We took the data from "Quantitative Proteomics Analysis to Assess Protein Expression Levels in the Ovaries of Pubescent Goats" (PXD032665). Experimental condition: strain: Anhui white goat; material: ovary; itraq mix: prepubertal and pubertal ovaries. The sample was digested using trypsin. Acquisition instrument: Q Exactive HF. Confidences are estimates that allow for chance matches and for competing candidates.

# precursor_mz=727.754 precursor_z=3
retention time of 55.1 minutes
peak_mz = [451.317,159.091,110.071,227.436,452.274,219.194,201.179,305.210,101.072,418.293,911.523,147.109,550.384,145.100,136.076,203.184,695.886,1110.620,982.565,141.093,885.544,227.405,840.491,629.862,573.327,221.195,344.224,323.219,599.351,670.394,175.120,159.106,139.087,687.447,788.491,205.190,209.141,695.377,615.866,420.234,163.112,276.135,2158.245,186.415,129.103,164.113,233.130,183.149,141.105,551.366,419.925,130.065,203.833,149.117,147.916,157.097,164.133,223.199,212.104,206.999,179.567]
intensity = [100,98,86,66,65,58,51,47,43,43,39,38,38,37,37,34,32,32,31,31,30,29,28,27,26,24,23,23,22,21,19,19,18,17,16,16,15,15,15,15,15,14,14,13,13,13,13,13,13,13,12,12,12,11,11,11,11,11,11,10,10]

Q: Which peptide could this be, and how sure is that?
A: (itraq8)-FFQLAAQWPTHVK(itraq8) - 0.99

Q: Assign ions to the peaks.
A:
451.317 → y1
550.384 → y2
687.447 → y3
344.224 → y3++
788.491 → y4
885.544 → y5
452.274 → b1
599.351 → b2
840.491 → b4
911.523 → b5
982.565 → b6
1110.620 → b7
101.072 → imm Q
110.071 → imm H
159.091 → imm W
305.210 → whole tag

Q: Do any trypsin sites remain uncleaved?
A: No site was missed.

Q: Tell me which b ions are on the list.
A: b1, b2, b4, b5, b6 and b7.

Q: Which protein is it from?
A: Phosphofurin acidic cluster sorting protein 1 (PACS1, A0A8C2R5D6), residues 938 to 950.